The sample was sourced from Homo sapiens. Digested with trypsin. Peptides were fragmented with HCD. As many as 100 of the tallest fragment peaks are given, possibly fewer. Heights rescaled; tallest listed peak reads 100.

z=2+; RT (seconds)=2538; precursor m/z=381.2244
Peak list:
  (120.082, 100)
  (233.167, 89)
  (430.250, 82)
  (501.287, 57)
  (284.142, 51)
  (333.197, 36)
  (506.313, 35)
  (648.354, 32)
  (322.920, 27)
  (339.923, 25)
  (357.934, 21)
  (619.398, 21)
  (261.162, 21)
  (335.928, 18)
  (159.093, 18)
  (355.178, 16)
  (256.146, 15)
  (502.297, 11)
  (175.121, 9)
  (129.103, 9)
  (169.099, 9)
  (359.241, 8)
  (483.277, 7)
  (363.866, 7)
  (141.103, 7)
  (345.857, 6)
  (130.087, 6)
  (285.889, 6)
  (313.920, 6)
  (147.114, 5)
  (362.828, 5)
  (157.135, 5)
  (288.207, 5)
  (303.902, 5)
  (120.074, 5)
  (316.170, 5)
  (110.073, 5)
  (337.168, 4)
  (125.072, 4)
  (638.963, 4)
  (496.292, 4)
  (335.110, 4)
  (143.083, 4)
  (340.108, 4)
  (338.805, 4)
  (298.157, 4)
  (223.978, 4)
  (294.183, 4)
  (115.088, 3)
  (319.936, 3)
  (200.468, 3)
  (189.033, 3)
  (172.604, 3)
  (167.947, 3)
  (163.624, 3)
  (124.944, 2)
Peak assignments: y1 = 147.114, y2 = 333.197, y3 = 430.250, y4 = 501.287, y5 = 648.354, b2 = 261.162, y1-H2O = 129.103, y1-NH3 = 130.087, y2-NH3 = 316.170, y4-H2O = 483.277, a2 = 233.167, internal AP-CO = 141.103, internal AP = 169.099, internal PW-CO = 256.146, internal PW = 284.142, internal APW = 355.178, imm(F) = 120.082, imm(W) = 159.093
Peptide: LFAPWK, probability 98%
Mods: none
Formula: C40H56N8O7
Calculated mass: 760.4272 Da
Precursor mass error: +9.2 ppm
Bonds covered: 5 of 5
Species: Homo sapiens
Measured neutral mass: 760.434 Da
Residues whose order the peaks leave open: none